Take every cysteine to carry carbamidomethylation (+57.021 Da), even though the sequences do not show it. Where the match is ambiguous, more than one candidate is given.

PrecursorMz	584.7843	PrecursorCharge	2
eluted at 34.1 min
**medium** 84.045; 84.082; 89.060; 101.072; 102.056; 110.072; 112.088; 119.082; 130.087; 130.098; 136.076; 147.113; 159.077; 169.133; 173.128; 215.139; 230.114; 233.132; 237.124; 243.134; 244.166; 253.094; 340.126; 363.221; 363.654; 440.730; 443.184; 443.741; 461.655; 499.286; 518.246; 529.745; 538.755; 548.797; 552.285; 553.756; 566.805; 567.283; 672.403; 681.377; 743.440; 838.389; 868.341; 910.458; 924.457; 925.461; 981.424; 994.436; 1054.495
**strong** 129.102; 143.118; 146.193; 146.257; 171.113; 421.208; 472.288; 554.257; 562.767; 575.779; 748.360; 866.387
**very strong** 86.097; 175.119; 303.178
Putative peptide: GIIDSTAGEQR with a sodium ion in place of a proton (+21.982 Da) (unlocalised)
Chance of being right: 90%
Alternative assignments: none in contention
From protein: Plasma membrane calcium-transporting ATPase 4 (Atp2b4, Q6Q477) | Location: 768-778 | Taxon: Mus musculus | Observed mass: 1167.554 Da
Peak identities:
* 175.119 = y1
* 303.178 = y2
* 748.360 = y7
* 443.184 = y8 2+
* 171.113 = b2
* 421.208 = b4
* 866.387 = b9
* 994.436 = b10
* 868.341 = y8-NH3
* 981.424 = y9-NH3
* 143.118 = a2
* 838.389 = a9
* 575.779 = prec-H2O 2+
* 230.114 = internal TAG
* 84.045 = immonium E-H2O
* 86.097 = immonium L/I
* 101.072 = immonium Q
* 102.056 = immonium E
* 112.088 = immonium R-NH3

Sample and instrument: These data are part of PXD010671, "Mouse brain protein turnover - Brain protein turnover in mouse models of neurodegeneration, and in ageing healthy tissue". Species: Mus musculus. The study combines metabolic labelling of live mice with heavy lysine (K6) and proteomic profiling to measure protein turnover and abundance in brain and spinal cord. Mouse models of neurodegeneration (TgCRND8, App NL-F knockin, SOD1-G93A) at presymptomatic and symptomatic ages are compared with age-matched wild-type mice, and ageing wild-type mice are also compared. Protein digestion was performed with trypsin. The spectra come from Q Exactive, and fragmentation was by HCD.